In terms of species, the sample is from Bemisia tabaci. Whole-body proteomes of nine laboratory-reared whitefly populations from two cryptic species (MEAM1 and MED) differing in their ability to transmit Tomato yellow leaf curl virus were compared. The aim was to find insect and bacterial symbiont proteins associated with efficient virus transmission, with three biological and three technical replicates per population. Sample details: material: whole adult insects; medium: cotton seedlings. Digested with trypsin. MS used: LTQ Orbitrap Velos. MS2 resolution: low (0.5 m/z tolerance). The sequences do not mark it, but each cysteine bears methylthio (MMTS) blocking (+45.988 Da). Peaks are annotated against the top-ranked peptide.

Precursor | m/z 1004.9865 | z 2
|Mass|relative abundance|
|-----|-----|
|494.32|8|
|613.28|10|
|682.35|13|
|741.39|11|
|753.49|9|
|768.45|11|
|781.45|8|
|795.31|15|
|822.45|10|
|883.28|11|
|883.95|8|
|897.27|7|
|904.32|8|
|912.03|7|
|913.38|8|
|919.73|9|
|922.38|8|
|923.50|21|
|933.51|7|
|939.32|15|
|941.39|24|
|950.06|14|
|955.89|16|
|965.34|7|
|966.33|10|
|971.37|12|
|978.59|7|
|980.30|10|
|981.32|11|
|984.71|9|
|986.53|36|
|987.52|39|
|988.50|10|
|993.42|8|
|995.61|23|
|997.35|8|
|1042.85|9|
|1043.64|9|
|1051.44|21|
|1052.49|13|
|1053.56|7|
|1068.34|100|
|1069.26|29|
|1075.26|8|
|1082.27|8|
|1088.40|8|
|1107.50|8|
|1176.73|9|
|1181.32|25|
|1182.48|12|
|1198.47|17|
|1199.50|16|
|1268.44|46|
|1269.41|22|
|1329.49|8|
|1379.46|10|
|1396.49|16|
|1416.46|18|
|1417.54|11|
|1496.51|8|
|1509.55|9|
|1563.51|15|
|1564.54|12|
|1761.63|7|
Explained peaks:
883.28: y7
997.35: y8
1068.34: y9
1181.32: y10
1268.44: y11
1396.49: y12
1509.55: y13
883.95: y15(2+)
613.28: b5
941.39: b8
1761.63: b15
980.30: y8-17
1379.46: y12-17
939.32: y16-18(2+)
913.38: a8
1069.26: y9 13C
1182.48: y10 13C
1269.41: y11 13C
Top hit: LEQELQSIANDYEEVTK
Est. probability: 99%
Modified residues: none | Calculated monoisotopic mass: 2007.9637 Da | Precursor mass error: -2.6 ppm | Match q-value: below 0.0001 | Source protein: Myosin tail domain-containing protein (BEMITA_LOCUS10627, A0A9P0ADE7) | Position in protein: 410-426 | Protein's organism: Bemisia tabaci | Precursor neutral mass: 2007.958 Da | Order taken from the database: L1-E2, Q3-E4, D11-V15, T16-K17